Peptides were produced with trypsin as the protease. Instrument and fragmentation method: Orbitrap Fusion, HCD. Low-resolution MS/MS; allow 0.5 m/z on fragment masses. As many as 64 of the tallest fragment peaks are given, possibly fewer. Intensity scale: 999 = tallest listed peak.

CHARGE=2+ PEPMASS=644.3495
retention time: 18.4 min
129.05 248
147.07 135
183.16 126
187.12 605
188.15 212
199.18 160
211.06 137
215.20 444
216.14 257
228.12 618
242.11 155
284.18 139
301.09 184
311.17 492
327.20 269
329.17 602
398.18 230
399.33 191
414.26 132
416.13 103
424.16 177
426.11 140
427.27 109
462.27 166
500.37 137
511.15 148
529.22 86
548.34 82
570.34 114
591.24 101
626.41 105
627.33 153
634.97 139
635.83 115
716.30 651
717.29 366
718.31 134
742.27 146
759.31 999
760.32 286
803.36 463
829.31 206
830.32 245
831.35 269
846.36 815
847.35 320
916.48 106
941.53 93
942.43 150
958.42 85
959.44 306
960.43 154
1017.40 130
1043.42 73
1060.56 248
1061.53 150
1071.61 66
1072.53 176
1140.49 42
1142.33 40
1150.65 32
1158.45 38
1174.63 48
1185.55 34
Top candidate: LNTLSPAEGSK[+43.0058]K - high, 90%
PTMs: carbamylation on K11
Chemical formula: C54H94N16O20
Precursor mass error: +1.1 ppm
Matched intensity: 48%
Bond coverage: 9 of 11
Measured neutral mass: 1286.684 Da
Order not fixed by the main ion series: G9-K11
Peak labels:
129.05,y1-H2O
147.07,y1
211.06,b2-NH3
228.12,b2
301.09,a3 or y2-NH3
311.17,b3-H2O
329.17,b3
414.26,a4
424.16,b4-H2O or y8++
462.27,y4
529.22,b5
591.24,y5
626.41,b6
759.31,y7
760.32,y7 isotope
846.36,y8
847.35,y8 isotope
942.43,y9-NH3 or a10
959.44,y9
960.43,y9 isotope
1043.42,y10-NH3
1060.56,y10
1061.53,y10 isotope
1174.63,y11